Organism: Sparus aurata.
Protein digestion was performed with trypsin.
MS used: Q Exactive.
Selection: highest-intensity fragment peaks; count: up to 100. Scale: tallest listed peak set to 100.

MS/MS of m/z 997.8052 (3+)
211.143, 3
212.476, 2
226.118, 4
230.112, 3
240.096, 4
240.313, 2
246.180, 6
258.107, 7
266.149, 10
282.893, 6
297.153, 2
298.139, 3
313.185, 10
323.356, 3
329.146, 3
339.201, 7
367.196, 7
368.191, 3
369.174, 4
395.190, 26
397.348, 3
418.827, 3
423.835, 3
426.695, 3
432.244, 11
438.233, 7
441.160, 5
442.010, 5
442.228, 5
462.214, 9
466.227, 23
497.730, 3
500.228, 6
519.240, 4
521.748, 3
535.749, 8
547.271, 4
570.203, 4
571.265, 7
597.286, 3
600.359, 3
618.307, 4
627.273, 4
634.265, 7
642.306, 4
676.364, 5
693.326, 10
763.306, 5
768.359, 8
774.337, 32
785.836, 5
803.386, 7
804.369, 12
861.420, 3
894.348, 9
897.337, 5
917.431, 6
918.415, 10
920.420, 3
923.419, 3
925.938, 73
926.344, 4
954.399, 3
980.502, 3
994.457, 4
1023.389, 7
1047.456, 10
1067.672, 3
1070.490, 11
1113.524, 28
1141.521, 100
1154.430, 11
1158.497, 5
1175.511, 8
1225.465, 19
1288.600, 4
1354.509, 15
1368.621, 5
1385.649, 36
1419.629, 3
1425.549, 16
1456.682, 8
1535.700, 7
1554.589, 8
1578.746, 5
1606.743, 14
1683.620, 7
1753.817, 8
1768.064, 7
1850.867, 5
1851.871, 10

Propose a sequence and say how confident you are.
{"FPEREDPQAAPPAEAPIQENGEAN[+0.9840]GEVK": "firm, 98%"}

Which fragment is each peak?
y2 246.180, y4 432.244, y5 547.271, y6 618.307, y8 804.369, y9 918.415, y10 1047.456, y11 1175.511, y12 1288.600, y13 1385.649, y13^2 693.326, y14 1456.682, y17 1753.817, y18 1850.867, y18^2 925.938, b6 774.337, b8^2 500.228, b9 1070.490, b9^2 535.749, b10 1141.521, b10^2 571.265, b14 1535.700, b14^2 768.359, b15 1606.743, y13-17 1368.621, y18-17^2 917.431, a10 1113.524, a15 1578.746, internal PI 211.143, internal PQ 226.118, internal QE-28 230.112, internal QE-18 240.096, internal QE 258.107, internal APP 266.149, internal PQA 297.153, internal PAE 298.139, internal PIQ 339.201, internal PQAA 368.191, internal PAEA 369.174, internal PPAE 395.190, internal PPAEA 466.227, internal PERED 627.273, y18 M+1 1851.871

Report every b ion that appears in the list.
b6, b8, b9, b10, b14 and b15.

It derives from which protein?
Vigilin (HDLBP, A0A671VJ82), residues 913 to 940.

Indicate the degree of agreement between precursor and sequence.
Since the calculated m/z is 997.8037, the error works out to +1.5 ppm.

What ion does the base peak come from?
m/z: 1141.521 | Ion: b10 | Description: the first 10 residues (FPEREDPQAA), charge 1+